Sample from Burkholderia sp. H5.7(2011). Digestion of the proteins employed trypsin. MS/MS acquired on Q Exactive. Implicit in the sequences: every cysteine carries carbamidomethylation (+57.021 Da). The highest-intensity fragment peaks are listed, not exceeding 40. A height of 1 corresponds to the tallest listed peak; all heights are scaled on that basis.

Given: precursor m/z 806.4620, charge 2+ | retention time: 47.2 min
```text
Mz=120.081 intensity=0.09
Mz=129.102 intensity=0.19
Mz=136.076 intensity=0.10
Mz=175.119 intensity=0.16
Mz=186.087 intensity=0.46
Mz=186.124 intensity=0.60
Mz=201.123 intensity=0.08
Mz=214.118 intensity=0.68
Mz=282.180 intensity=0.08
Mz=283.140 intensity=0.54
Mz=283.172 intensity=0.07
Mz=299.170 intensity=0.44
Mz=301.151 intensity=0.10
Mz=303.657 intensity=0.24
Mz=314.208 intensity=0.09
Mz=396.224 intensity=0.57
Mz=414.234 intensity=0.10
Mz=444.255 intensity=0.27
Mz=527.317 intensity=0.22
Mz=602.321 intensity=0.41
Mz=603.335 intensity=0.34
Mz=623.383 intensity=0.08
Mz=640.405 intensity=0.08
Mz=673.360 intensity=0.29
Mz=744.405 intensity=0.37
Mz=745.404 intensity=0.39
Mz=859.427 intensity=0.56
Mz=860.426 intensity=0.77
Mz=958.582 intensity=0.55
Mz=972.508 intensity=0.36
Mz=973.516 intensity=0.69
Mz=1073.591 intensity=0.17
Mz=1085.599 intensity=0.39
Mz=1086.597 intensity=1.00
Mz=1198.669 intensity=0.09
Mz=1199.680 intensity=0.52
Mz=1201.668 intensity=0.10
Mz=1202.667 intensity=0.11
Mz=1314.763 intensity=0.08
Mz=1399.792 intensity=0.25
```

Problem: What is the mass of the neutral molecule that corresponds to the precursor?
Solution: Evaluating 2 × (m/z − 1.00728) gives 1610.909 Da.

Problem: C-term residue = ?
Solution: The residue is arginine (R).

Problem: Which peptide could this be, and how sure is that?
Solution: {"NVSLILLDAAGTPTAR": "firm"}

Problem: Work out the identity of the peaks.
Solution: y1 175.119 | a2 186.124 | SL internal 201.123 | b2 214.118 | b3-H2O 283.140 | b3 301.151 | SLI internal 314.208 | b4-H2O 396.224 | b4 414.234 | y4 444.255 | b5 527.317 | y6 602.321 | b6-NH3 623.383 | b6 640.405 | y7 673.360 | y8 744.405 | y9 859.427 | y10 972.508 | y11 1085.599 | y12 1198.669

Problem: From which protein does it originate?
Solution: Phage tail protein (WJ68_12370, A0A104SDT6, Burkholderia ubonensis), residues 94 to 109.